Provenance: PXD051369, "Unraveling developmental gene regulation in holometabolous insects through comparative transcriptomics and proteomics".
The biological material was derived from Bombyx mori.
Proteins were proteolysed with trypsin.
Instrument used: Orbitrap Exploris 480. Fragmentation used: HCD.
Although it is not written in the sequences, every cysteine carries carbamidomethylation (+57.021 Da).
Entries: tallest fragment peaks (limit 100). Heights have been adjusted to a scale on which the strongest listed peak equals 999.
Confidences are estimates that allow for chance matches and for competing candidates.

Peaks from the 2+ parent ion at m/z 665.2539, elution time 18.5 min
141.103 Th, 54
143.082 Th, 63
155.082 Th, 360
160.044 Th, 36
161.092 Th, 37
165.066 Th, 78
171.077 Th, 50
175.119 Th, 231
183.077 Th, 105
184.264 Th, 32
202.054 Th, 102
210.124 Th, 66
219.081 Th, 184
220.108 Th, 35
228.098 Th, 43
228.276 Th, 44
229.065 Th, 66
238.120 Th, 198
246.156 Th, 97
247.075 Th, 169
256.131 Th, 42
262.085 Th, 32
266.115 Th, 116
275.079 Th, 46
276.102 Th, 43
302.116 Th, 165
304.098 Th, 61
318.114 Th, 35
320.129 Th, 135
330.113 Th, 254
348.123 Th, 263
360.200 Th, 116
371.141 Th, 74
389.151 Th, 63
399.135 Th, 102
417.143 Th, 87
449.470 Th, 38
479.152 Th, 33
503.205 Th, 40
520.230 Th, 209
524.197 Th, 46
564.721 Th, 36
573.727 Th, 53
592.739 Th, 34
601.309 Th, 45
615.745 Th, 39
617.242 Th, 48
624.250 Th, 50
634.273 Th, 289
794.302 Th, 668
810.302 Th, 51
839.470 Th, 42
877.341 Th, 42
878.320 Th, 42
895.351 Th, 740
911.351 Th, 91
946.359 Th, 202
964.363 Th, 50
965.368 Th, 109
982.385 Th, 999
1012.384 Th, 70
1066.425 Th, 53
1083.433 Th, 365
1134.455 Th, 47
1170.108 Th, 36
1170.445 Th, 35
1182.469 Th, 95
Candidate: (+27.99)-MSTSTCNCNAR 0.85
Modified residues: formylation on the N-terminus | Molecular formula: C47H80N18O21S3 | Mass error: +1.9 ppm | Explained intensity: 63% | Residues whose order the peaks leave open: none
Fragment annotation: b1 = 160.04 | y1 = 175.12 | a2 = 219.08 | b2-H2O = 229.07 | y2 = 246.16 | b2 = 247.08 | internal TC = 262.09 | internal CN = 275.08 | a3 = 320.13 | b3-H2O = 330.11 | b3 = 348.12 | y3 = 360.20 | b4-H2O = 417.14 | y4-NH3 = 503.21 | y4 = 520.23 | y5-NH3 = 617.24 | y5 = 634.27 | y6 = 794.30 | y7-H2O = 877.34 | y7-NH3 = 878.32 | y7 = 895.35 | y8-H2O = 964.36 | y8-NH3 = 965.37 | y8 = 982.39 | y9 = 1083.43